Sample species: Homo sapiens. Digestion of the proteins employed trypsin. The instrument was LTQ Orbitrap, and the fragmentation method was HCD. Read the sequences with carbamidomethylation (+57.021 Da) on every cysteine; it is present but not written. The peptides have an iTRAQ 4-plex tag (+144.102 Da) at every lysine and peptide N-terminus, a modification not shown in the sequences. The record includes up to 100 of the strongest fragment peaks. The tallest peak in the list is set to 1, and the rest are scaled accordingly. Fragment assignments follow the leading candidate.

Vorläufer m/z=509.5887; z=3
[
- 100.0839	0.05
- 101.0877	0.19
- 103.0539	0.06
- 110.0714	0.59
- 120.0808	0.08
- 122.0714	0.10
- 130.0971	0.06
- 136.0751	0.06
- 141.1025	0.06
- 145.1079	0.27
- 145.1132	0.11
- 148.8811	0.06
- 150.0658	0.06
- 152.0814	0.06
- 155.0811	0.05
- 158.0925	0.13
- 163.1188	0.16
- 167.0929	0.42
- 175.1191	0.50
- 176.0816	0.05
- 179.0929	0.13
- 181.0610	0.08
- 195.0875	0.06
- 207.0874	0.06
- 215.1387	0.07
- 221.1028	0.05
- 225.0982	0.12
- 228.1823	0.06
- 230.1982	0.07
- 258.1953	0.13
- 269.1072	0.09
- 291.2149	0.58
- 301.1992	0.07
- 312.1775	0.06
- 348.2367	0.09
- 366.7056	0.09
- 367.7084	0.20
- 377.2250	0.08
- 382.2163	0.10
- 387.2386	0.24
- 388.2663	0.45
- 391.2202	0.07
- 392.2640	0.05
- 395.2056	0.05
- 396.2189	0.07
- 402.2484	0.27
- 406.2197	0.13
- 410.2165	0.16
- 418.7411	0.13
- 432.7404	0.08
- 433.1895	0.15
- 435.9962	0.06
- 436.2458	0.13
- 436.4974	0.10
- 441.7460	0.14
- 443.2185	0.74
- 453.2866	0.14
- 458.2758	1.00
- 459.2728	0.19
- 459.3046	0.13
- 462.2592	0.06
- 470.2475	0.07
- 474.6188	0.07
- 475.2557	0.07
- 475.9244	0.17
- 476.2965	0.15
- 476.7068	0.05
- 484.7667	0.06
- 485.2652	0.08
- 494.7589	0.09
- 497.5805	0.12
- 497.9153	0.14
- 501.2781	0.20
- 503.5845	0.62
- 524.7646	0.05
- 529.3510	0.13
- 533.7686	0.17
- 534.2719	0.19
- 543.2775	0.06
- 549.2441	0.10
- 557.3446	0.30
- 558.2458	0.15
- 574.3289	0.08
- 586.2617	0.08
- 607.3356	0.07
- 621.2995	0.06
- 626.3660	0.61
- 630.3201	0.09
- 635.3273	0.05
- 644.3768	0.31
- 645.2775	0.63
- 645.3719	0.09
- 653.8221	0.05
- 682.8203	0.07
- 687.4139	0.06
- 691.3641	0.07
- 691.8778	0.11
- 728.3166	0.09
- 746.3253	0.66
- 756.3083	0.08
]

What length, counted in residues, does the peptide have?
12 residues.

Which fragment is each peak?
458.2758 is b3; 443.2185 is y3; 746.3253 is y6; 645.2775 is y5; 503.5845 is precursor-H2O+++; 626.3660 is b5-H2O; 110.0714 is immonium H; 175.1191 is y1; 644.3768 is b5; 557.3446 is b4; 387.2386 is b2; 534.2719 is b9-H2O++ 13C; 533.7686 is b9-H2O++; 558.2458 is y4; 433.1895 is y7-H2O++; 441.7460 is b7++; 258.1953 is b1; 158.0925 is y1-NH3; 529.3510 is a4; 225.0982 is int SH; 382.2163 is b6-H2O++; 728.3166 is y6-H2O; 269.1072 is int MH; 432.7404 is b7-H2O++; 485.2652 is b8++; 230.1982 is a1; 391.2202 is b6++; 207.0874 is int SH-H2O; 312.1775 is y2; 476.7068 is y8-H2O++; 395.2056 is int AVSH

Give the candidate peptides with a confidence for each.
- LEAVSHTSDMHR (99%)

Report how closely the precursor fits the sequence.
Referenced to the computed m/z of 509.5882, the error is +0.9 ppm.

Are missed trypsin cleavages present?
Count: 0.